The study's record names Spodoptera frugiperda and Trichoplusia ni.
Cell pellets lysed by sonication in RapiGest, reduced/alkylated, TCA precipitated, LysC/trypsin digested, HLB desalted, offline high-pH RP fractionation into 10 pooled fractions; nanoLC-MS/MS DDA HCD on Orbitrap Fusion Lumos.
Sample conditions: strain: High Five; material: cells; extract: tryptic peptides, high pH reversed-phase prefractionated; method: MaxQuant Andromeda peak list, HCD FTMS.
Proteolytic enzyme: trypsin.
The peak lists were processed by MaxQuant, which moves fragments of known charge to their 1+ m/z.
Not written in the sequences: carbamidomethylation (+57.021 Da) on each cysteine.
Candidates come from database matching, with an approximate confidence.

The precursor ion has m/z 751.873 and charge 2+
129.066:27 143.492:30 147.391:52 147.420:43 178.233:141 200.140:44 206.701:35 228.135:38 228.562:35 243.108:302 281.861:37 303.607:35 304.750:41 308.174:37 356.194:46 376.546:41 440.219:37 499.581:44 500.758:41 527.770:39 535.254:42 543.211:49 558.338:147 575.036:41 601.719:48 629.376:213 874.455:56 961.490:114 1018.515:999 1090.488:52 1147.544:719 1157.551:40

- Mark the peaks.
  - b2, 129.07
- NL-CO internal, 200.14
- NL internal, 228.14
- b3, 243.11
- b4, 356.19
- y10-H2O^2+, 500.76
- y5, 558.34
- y6, 629.38
- y8, 874.46
- y9, 961.49
- y10, 1018.52
- y11, 1147.54

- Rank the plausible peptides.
  GANLEGSNMAGVNLR
Assignment confidence: 99%